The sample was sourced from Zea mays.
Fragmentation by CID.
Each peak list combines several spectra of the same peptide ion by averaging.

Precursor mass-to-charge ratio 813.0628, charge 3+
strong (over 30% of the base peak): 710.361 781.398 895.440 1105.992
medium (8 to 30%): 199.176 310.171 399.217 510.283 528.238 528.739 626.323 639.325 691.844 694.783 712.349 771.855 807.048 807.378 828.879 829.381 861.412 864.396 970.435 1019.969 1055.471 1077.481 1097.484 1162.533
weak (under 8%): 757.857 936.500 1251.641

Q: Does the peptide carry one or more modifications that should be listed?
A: Yes; carbamidomethylation on C14.

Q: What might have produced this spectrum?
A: LLGDVSLHTISDMC(+57.02)NAAESIYK
Estimated confidence: very high, 99%

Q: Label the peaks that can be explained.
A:
199.176: a2
310.171: y2
399.217: b4
510.283: y4
528.238: y9^2
528.739: y9^2+i
626.323: b12^2
639.325: y5
691.844: b13^2
694.783: y12^2
710.361: y6
771.855: b14^2
781.398: y7
807.048: precursor-H2O^3
807.378: precursor-NH3^3
828.879: b15^2
829.381: b15^2+i
864.396: b16^2
895.440: y8
936.500: b9
970.435: y17^2
1019.969: y18^2
1055.471: y9
1077.481: y19^2
1097.484: y20-NH3^2
1105.992: y20^2
1162.533: y21^2
1251.641: b12

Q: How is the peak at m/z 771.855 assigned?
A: The peak at m/z 771.855 is b14^2: the first 14 residues (LLGDVSLHTISDMC), charge 2+.

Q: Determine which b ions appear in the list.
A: b4, b9, b12, b13, b14, b15 and b16.

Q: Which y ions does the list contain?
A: y2, y4, y5, y6, y7, y8, y9, y12, y17, y18, y19, y20 and y21.